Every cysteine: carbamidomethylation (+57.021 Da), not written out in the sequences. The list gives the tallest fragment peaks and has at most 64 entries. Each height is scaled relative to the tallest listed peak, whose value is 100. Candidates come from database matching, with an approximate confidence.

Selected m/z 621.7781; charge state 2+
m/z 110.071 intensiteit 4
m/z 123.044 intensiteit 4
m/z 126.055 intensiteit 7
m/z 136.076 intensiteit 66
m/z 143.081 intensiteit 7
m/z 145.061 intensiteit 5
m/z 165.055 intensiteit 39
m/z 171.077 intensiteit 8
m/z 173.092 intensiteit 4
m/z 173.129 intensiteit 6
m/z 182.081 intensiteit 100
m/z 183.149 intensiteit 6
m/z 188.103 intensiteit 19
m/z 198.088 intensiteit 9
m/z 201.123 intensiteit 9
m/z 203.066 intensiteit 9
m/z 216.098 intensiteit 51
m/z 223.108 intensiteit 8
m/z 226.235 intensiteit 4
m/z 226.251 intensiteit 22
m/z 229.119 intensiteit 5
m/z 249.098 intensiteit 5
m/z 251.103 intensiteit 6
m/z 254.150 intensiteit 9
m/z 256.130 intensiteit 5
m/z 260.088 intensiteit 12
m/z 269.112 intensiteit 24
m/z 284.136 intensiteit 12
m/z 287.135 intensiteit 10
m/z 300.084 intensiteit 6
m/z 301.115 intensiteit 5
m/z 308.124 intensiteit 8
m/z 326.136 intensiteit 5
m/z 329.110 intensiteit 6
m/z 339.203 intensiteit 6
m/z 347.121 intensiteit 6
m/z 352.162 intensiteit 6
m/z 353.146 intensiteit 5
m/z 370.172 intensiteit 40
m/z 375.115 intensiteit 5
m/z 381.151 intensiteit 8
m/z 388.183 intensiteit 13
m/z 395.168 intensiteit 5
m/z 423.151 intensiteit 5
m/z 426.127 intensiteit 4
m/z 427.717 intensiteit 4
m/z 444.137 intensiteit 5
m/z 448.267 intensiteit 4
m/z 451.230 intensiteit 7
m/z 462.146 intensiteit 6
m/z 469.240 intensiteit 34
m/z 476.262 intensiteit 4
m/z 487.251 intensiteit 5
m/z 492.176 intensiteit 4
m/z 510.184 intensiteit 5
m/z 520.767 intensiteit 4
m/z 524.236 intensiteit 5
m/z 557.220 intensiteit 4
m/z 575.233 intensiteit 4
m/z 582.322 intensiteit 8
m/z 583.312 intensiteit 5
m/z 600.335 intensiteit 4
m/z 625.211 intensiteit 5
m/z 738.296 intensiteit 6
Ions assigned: 182.081 is y1 +Y | 269.112 is y2 +S | 326.136 is y3 +G | 216.098 is b2 +NT | 287.135 is b3 +A | 388.183 is b4 +T | 487.251 is b5 +V | 600.335 is b6 +L | 251.103 is y2-H2O | 308.124 is y3-H2O | 423.151 is y4-H2O | 510.184 is y5-H2O | 625.211 is y6-H2O | 738.296 is y7-H2O | 198.088 is b2-H2O | 370.172 is b4-H2O | 469.240 is b5-H2O | 582.322 is b6-H2O | 583.312 is b6-NH3 | 188.103 is a2 | 145.061 is internal GS | 173.092 is internal TA | 173.129 is internal TV-CO | 201.123 is internal TV | 203.066 is internal DS | 229.119 is internal LD | 260.088 is internal SDG | 347.121 is internal SDGS | 375.115 is internal DSDG | 136.076 is Imm-Y
Matches:
* NTATVLDSDGSY	firm, 99%
PTMs: none; Monoisotopic mass: 1241.5412 Da; Explained intensity: 67%; Bond coverage: 8 of 11; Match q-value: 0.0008; Precursor neutral mass: 1241.542 Da; Cleavage: one end was not made by the enzyme; Order taken from the database: N1-T2, D7-D9

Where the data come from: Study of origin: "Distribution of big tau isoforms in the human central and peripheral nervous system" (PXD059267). In terms of species, the sample is from Homo sapiens. Digestion of the proteins employed trypsin. Run on Orbitrap Exploris 480, fragmented with HCD.